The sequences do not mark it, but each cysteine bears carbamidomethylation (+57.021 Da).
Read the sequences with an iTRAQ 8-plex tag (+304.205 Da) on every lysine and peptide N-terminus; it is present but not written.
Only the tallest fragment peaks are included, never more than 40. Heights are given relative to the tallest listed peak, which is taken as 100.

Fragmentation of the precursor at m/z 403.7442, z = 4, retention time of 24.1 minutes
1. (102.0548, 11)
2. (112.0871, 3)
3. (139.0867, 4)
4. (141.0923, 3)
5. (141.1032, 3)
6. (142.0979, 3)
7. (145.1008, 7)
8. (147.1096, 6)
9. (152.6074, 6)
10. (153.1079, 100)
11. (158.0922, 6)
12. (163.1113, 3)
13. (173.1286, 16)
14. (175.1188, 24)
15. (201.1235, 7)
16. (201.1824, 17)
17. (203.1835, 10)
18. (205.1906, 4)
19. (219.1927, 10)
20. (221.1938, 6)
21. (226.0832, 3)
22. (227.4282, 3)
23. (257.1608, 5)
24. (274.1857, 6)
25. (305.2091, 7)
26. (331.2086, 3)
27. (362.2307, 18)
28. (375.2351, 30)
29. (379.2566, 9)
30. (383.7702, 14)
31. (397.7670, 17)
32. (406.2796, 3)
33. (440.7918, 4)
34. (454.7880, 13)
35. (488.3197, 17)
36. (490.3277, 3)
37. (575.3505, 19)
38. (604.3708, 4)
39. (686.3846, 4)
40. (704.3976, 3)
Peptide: GKNESLTVR
Est. probability: 0.99
Close rivals: nothing close
PTMs: only the fixed ones
Theoretical neutral mass: 1610.9565 Da
Error: -5.5 ppm
Cleavages seen: 8 of 8
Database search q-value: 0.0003
Matched peaks: {"y_3": 375.24, "y_1": 175.12, "y_5": 575.35, "b_1": 362.23, "y_4": 488.32, "b_2 2+": 397.77, "b_3 2+": 454.79, "immonium E": 102.05, "y_2": 274.19, "y_1-NH3": 158.09, "y_2-NH3": 257.16, "y_6-H2O": 686.38, "y_6": 704.40, "immonium R-NH3": 112.09}

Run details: This sample is of Capra hircus origin. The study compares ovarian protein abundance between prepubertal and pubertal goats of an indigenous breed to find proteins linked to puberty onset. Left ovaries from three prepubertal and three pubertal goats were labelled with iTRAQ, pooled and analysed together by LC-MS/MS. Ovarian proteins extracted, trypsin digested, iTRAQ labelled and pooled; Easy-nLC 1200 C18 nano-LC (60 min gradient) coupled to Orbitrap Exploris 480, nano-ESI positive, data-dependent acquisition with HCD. Conditions of this sample: strain: Anhui white goat; material: ovary; itraq mix: prepubertal and pubertal ovaries. Cleaved with trypsin.